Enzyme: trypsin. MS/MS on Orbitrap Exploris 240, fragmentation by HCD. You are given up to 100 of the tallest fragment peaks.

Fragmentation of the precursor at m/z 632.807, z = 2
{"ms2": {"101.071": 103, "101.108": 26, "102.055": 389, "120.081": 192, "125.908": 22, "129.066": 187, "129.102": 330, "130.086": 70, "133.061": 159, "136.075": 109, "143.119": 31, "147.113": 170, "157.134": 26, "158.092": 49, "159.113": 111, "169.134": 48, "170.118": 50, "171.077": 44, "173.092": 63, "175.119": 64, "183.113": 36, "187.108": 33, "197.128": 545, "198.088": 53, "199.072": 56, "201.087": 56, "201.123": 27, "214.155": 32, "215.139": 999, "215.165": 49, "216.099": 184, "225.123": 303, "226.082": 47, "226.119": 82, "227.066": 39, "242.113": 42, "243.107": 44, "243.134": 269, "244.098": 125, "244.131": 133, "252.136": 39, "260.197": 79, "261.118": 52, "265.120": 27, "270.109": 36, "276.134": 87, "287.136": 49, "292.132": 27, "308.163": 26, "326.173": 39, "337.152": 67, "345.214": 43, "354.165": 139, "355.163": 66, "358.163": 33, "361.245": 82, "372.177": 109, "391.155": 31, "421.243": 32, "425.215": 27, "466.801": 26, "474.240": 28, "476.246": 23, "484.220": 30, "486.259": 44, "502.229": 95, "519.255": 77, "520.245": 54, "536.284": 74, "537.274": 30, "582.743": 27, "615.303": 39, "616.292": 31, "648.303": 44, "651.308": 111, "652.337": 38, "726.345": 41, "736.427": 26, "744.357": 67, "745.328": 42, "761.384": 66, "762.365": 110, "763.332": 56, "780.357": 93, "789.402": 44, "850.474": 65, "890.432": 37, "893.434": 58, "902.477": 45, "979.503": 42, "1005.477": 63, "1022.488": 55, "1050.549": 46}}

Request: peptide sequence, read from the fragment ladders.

Precursor: m/z 632.807; charge: 2+; neutral mass: 1263.599 Da.

The y series is read from the C-terminus and starts from water plus a proton (19.018):
y1 133.061: +114.043 = N
y2 261.118: +128.057 = Q
y4 536.284: +275.166 = a gap that fits F + K (order open)
y5 651.308: +115.024 = D
y6 780.357: +129.049 = E
y7 893.434: +113.077 = L/I
y8 1022.488: +129.054 = E
MH+ - last y ion: 242.12 = a gap that fits E + L/I, or K + N, or N + Q (order open)

b series, N-terminal end first, starting from the mass of a proton (1.007):
b2 243.134: +242.127 = a gap that fits E + L/I, or K + N (order open)
b3 372.177: +129.043 = E

Combined: {242.127}ELED{275.166}QN. These steps give only the mass of each gap. Each L may be isoleucine.

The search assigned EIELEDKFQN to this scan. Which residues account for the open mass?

242.127 Da is EI, whose residues add up to 242.127.
275.166 Da is KF, whose residues add up to 275.163.
Total: 1263.598 Da calculated, 1263.599 Da from the precursor.

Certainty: very high
Assignments: immonium Q at 101.071; immonium K at 101.108; a1 at 102.055; immonium F at 120.081; y1 at 133.061; a2 at 215.139; b2-H2O at 225.123; y2-H2O at 243.107; b2 at 243.134; y2 at 261.118; b3-H2O at 354.165; internal-LED at 358.163; b3 at 372.177; y3-NH3 at 391.155; internal-LEDK at 486.259; y4-NH3 at 519.255; internal-EDKF at 520.245; y4 at 536.284; y5 at 651.308; y6-NH3 at 763.332; y6 at 780.357; y7 at 893.434; y8 at 1022.488